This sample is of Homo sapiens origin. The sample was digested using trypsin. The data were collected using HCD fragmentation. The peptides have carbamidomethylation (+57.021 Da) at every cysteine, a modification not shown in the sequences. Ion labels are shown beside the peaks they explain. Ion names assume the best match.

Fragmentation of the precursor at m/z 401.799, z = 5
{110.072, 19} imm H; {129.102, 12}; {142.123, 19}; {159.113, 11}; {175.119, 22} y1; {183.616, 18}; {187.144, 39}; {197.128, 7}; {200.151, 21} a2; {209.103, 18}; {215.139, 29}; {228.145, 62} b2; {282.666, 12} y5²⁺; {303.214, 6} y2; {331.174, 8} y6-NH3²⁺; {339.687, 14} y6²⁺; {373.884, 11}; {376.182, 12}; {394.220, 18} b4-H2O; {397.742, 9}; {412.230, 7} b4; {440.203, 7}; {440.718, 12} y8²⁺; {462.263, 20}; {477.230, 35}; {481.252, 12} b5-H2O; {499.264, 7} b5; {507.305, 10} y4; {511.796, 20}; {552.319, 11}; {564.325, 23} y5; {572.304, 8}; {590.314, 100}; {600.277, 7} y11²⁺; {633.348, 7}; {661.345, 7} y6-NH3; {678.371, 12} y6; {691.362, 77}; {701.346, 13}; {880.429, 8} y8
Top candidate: RAPSSVAHTSMSDNGGFKR
How sure: confident
Other candidates: nothing close
Modifications: none
Molecular formula: C82H133N29O28S
Monoisotopic mass: 2003.9596 Da
Bond coverage: 10 of 18
Precursor neutral mass: 2003.959 Da
Residues whose order the peaks leave open: R1-A2, P3-S4, V6-H8, T9-M11, S12-D13, G16-F17